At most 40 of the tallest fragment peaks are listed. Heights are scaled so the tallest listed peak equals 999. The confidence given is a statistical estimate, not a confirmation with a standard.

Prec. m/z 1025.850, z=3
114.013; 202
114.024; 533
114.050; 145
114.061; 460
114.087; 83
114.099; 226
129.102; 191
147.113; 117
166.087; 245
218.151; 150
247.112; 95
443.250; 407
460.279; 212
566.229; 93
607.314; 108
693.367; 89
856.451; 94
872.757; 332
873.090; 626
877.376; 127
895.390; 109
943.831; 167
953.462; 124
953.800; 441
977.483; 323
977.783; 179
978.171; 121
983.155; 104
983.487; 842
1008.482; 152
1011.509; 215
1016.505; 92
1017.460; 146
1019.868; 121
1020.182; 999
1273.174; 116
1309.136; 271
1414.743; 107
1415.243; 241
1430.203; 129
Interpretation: RGSSGSTRPLRTEVPEWVSMSAEDIEAK
Match confidence: possible, 60%
Interpreted peaks:
p-NH3+++: 1020.182
y4-NH3: 443.250
y4: 460.279
y1-H2O: 129.102
y2: 218.151
y1: 147.113
b13++: 693.367

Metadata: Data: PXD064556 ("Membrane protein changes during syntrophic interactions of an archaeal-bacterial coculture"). Organisms in this study: Nitratidesulfovibrio vulgaris str. Hildenborough and Methanococcus maripaludis S2. Conditions of this sample: treatment: monoculture; material: whole cells; medium: CCMA medium, anaerobic, 37 °C; time: stationary phase. Protease for the digest: trypsin. Instrument: Orbitrap Exploris 480 (fragmentation by HCD).